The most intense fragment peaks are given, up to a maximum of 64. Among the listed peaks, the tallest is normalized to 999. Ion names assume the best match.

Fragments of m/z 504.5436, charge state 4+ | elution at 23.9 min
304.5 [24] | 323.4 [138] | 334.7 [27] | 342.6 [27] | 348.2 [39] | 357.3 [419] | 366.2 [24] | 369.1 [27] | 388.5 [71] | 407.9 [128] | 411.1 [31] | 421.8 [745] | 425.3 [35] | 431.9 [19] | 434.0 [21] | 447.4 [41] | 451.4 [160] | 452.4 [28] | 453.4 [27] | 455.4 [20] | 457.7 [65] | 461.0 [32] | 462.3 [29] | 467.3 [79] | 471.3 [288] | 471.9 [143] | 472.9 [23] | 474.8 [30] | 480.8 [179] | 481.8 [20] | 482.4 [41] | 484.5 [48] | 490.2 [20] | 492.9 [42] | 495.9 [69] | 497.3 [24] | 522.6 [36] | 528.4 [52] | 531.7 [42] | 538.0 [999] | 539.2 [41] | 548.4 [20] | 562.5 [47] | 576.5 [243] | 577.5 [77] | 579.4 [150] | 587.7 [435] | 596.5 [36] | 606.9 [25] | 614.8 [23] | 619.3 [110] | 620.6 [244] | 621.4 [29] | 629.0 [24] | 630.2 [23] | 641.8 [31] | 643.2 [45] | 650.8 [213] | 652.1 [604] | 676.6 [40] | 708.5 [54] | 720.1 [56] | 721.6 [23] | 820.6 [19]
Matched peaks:
m/z 451.4: y(1) +K(+304.21)
m/z 538.0: y(6)²⁺
m/z 587.7: y(7)²⁺ +V
m/z 652.1: y(8)²⁺ +E
m/z 480.8: y(9)³⁺ +H
m/z 447.4: b(2) +(+304.21)-AA
m/z 357.3: b(4)²⁺ +EH
m/z 421.8: b(5)²⁺ +E
m/z 471.3: b(6)²⁺ +V
m/z 548.4: a(3)
m/z 576.5: b(8)²⁺ or b(3)
m/z 452.4: y(1) iso1
Candidate: (+304.21)-AAEHEVPLQERK(+304.21) 99%
Mods: a TMTpro tag on the N-terminus and a TMTpro tag on K12
Formula: C76[13C]14H149N21[15N]4O26
Theoretical neutral mass: 2014.1457 Da
Precursor mass error: -0.2 ppm
Intensity explained: 60%
Backbone bonds with an ion: 6 of 11
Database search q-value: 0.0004
Taxon: Homo sapiens
Precursor neutral mass: 2014.145 Da

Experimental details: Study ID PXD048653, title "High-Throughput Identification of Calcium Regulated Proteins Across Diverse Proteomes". Sampled organism(s): Homo sapiens. Experimental condition: strain: HEK293T; material: cell lysate, soluble fraction after heating; treatment: thermal gradient 42-62 °C (PISA). Cleaved with trypsin. Spectra were acquired by CID fragmentation; the instrument was Orbitrap Eclipse. MS2 resolution: low (0.5 m/z tolerance).